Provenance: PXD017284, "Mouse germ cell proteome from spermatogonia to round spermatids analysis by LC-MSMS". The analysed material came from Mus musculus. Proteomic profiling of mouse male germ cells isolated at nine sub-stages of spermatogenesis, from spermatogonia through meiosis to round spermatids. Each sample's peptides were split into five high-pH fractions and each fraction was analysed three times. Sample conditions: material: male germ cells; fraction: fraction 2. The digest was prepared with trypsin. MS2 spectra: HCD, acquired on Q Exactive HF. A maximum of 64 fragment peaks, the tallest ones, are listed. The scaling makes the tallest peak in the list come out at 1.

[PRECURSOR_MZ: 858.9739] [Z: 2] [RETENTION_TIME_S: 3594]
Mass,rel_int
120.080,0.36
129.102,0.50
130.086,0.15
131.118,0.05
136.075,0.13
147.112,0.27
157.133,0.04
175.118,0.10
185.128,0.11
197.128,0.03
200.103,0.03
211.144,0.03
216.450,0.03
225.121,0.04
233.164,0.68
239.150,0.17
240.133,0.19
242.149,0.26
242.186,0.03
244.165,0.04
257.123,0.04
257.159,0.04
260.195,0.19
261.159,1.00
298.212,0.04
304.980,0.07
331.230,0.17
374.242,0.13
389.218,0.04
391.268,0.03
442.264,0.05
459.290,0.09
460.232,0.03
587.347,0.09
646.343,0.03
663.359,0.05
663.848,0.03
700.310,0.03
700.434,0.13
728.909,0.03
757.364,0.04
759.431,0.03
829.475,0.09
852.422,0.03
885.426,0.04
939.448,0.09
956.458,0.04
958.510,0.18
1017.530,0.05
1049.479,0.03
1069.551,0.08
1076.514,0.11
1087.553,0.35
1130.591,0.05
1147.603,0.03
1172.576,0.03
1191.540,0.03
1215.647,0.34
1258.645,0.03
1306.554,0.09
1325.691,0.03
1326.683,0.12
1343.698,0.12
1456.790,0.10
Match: LFIQKEEELQQALK
Posterior probability: 0.99
Next best: n/a
Calculated monoisotopic mass: 1715.9458 Da
Precursor error: -7.3 ppm
Matched intensity: 79%
Bonds covered: 12 of 13
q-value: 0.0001
Taxon: Mus musculus
Measured neutral mass: 1715.933 Da
Stretches of unproven order: L1-F2
Fragment ions: 261.159 is b2, 233.164 is a2, 129.102 is y1-H2O, 120.080 is imm(F), 1087.553 is y9, 1215.647 is y10, 147.112 is y1, 242.149 is internal-IQ, 260.195 is y2, 958.510 is y8, 331.230 is y3, 130.086 is y1-NH3, 700.434 is y6, 374.242 is b3, 1326.683 is y11-NH3, 1343.698 is y11, 185.128 is internal-AL, 1456.790 is y12, 459.290 is y4, 829.475 is y7, 587.347 is y5, 1069.551 is y9-H2O, 663.359 is y11-H2O++, 1017.530 is b8, 1130.591 is b9, 442.264 is y4-NH3, 157.133 is internal-AL-CO, 257.123 is internal-QQ, 389.218 is internal-FIQ, 257.159 is internal-QK, 1258.645 is b10, 663.848 is y11-NH3++, 759.431 is b6, 728.909 is y12++, 1325.691 is y11-H2O, 200.103 is internal-QA, 242.186 is y2-H2O